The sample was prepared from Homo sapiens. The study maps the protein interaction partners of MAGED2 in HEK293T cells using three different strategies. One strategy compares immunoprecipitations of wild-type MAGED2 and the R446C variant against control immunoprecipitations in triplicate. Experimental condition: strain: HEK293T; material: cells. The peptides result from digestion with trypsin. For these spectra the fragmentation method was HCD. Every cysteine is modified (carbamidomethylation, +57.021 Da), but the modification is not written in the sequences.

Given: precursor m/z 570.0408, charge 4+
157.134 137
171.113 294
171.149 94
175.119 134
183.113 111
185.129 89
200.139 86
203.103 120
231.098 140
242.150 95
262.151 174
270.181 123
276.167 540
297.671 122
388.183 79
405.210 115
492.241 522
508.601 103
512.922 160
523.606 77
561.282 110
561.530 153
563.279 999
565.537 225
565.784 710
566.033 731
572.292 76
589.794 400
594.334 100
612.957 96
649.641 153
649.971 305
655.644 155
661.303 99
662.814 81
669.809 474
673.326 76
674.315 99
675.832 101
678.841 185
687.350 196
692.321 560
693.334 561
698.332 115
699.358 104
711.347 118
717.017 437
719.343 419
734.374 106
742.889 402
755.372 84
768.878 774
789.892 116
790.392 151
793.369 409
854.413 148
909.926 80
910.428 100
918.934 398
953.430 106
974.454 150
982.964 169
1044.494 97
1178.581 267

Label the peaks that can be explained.
y1 175.12, y2 276.17, y3 405.21, y4 492.24, y5 563.28, y6 692.32, y7 793.37, y12(2+) 675.83, y14(2+) 789.89, y15(2+) 854.41, y16(2+) 918.93, y16(3+) 612.96, y17(2+) 982.96, y17(3+) 655.64, y18(3+) 693.33, y19(3+) 717.02, b2 200.14, b12(2+) 678.84, b13(2+) 742.89, b15(3+) 572.29, y3-NH3 388.18, y6-H2O 674.32, y16-H2O(2+) 909.93, y16-NH3(2+) 910.43, y17-NH3(2+) 974.45, b2-NH3 183.11, b13-NH3(2+) 734.37, parent-H2O(4+) 565.54, parent-NH3(4+) 565.78, internal-AL-CO 157.13, internal-AL 185.13, internal-TE-CO 203.10, internal-TE 231.10, internal-LQ 242.15, parent-NH3(4+)+i 566.03, y14(2+)+i 790.39

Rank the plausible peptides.
KALQEEIDRESGKTEASETR (confidence 99%)

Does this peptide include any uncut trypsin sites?
3: after K1, R9 and K13.

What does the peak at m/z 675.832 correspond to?
m/z 675.832 is y12(2+): the last 12 residues (RESGKTEASETR), charge 2+.

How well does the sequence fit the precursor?
Error in ppm: +4.2 (calculated m/z 570.0384).